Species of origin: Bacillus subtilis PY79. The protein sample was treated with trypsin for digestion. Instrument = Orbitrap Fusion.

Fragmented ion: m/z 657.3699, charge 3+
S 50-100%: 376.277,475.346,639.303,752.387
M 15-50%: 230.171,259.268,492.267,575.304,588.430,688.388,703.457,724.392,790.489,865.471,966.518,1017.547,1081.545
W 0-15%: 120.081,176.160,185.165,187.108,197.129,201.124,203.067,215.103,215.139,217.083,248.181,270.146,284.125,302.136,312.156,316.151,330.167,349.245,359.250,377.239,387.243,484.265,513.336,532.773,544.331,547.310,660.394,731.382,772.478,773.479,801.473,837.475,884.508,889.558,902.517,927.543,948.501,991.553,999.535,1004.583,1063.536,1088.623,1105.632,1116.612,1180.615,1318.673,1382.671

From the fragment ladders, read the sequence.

For precursor m/z 657.3699 and charge 3+: neutral mass 1969.088 Da.

The y series is read from the C-terminus and starts from water plus a proton (19.018):
y1 376.277: +357.259 = K(+229.16)
y2 475.346: +99.069 = V
y3 588.430: +113.084 = L/I
y4 703.457: +115.027 = D
y5 790.489: +87.032 = S
y6 889.558: +99.069 = V
y7 1004.583: +115.025 = D
y8 1105.632: +101.049 = T
Difference between MH+ and the last y ion: 864.46 = residues not identified by this step

b ions in order from the N-terminus, measured from a proton (1.007):
b1 377.239: +376.232 = F with the terminal +229.16
b2 492.267: +115.028 = D
b3 639.303: +147.036 = M(+15.99)
b4 752.387: +113.084 = L/I
b5 865.471: +113.084 = L/I
b6 966.518: +101.047 = T
b7 1081.545: +115.027 = D
b8 1180.615: +99.070 = V
b10 1382.671: +202.056 = tentatively D + S, order unknown
Gap from the last b ion to MH+ - H2O: 569.41 = residues not identified by this step

[TMT6plex]-FDM[Oxidation]LLTDVSDIVK[TMT6plex] is the matched peptide, and its calculated mass is 1969.085 Da. The ladders do not distinguish L from I.

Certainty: near certain
Peak identities: y1 (376.277) | y2 (475.346) | y3 (588.430) | y4 (703.457) | y5 (790.489) | y6 (889.558) | y7 (1004.583) | y8 (1105.632) | b1 (377.239) | b2 (492.267) | b3 (639.303) | b4 (752.387) | b5 (865.471) | b6 (966.518) | b7 (1081.545) | b8 (1180.615) | b10 (1382.671) | y1-NH3 (359.250) | y5-H2O (772.478) | b3-CH4SO (575.304) | b4-CH4SO (688.388) | b5-CH4SO (801.473) | b6-CH4SO (902.517) | b6-H2O (948.501) | b7-CH4SO (1017.547) | b7-H2O (1063.536) | b8-CH4SO (1116.612) | b10-CH4SO (1318.673) | a1 (349.245) | a4 (724.392) | a5 (837.475) | internal VS (187.108) | internal LT-H2O (197.129) | internal SD (203.067) | internal DV (215.103) | internal LT (215.139) | internal TD (217.083) | internal DVS-H2O (284.125) | internal DVS (302.136) | internal LTD-H2O (312.156) | internal TDV (316.151) | internal LTD (330.167) | imm F (120.081) | intact tag (230.171)